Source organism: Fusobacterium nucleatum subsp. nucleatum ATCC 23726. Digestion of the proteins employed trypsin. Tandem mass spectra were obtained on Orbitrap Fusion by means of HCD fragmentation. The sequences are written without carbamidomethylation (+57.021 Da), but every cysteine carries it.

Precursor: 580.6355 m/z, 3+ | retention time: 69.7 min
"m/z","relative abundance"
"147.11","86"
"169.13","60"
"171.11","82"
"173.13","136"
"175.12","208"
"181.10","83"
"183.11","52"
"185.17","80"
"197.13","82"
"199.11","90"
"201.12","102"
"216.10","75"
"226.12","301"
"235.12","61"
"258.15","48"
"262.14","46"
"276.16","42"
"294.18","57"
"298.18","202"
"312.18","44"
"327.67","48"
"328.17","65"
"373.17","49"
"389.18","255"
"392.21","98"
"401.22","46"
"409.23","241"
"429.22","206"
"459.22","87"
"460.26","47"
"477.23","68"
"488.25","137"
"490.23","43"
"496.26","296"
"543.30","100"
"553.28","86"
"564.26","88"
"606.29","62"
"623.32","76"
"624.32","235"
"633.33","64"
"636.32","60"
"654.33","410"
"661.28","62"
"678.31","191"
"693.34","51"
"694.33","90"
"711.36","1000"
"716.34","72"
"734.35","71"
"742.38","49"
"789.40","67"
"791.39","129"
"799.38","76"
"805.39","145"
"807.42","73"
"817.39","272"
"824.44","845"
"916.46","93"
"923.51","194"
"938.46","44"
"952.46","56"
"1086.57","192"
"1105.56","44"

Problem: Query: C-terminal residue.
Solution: That is arginine (R).

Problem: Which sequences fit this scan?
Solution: TPVMPQYVISQSPHR, probability 0.98

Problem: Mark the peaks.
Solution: 711.36 (y6) | 824.44 (y7) | 654.33 (b6) | 226.12 (PQ internal) | 496.26 (y4) | 817.39 (b7) | 389.18 (PQY internal) | 409.23 (y3) | 624.32 (y5) | 175.12 (y1) | 429.22 (b4) | 298.18 (b3) | 923.51 (y8) | 1086.57 (y9) | 488.25 (PQYV internal) | 173.13 (IS-CO internal) | 201.12 (IS internal) | 392.21 (y3-NH3) | 916.46 (b8) | 694.33 (y6-NH3) | 199.11 (b2) | 553.28 (PVMPQ internal) | 181.10 (b2-H2O) | 197.13 (PV internal) | 171.11 (a2) | 799.38 (b7-H2O) | 216.10 (SQ internal) | 807.42 (y7-NH3) | 716.34 (PVMPQY internal) | 789.40 (a7) | 328.17 (PVM internal) | 235.12 (PH internal) | 636.32 (b6-H2O) | 169.13 (PV-CO internal) | 183.11 (IS-H2O internal) | 693.34 (y6-H2O) | 401.22 (a4) | 312.18 (y2)
Another precursor seems to contribute: KSQDFQAFLNSSQDK (3+, m/z 581.62): 147.11 (y1) | 262.14 (y2) | 459.22 (b4) | 477.23 (y4) | 564.26 (y5) | 606.29 (b5) | 678.31 (y6) | 734.35 (b6) | 791.39 (y7) | 805.39 (b7) | 938.46 (y8) | 952.46 (b8)